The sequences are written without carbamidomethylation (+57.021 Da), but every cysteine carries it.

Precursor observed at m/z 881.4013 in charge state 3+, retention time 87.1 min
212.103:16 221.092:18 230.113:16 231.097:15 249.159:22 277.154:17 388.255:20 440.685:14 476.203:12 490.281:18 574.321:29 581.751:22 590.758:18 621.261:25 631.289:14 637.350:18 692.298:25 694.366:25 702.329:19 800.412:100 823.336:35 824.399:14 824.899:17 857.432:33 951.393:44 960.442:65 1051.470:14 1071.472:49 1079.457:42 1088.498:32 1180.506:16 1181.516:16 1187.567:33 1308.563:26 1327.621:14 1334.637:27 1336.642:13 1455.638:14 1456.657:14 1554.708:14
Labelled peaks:
mz,ion
212.103,internal QT-H2O
230.113,internal QT
388.255,y3
440.685,b8++
476.203,b9++
574.321,y5
581.751,b11-H2O++
590.758,b11++
621.261,b5
692.298,b6
800.412,y7
823.336,b7
951.393,b9
960.442,y8
1071.472,y9-NH3
1079.457,b10
1088.498,y9
1180.506,b11
1181.516,b11 isotope
1187.567,y10
1308.563,b12
1334.637,y11
1455.638,b13
1554.708,b14
Match: ARDYDAMGAQTQFVQCPEGELQK
Probability: 99%
Formula: C111H172N32O39S2
Precursor mass error: -3.0 ppm
Matched intensity: 71%
Cleavages seen: 14 of 22
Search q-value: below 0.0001
Source protein: RuvB-like helicase (RUVBL2, A0A671U7G8)
Protein positions: 214-236
Species: Sparus aurata
Measured neutral mass: 2641.182 Da
Stretches of unproven order: A1-D5, P17-E18, G19-E20, L21-K23

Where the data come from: Sample: Sparus aurata. Experimental condition: material: skin mucus; treatment: hypoxia. Proteins were proteolysed with trypsin. Analysis was carried out on Q Exactive.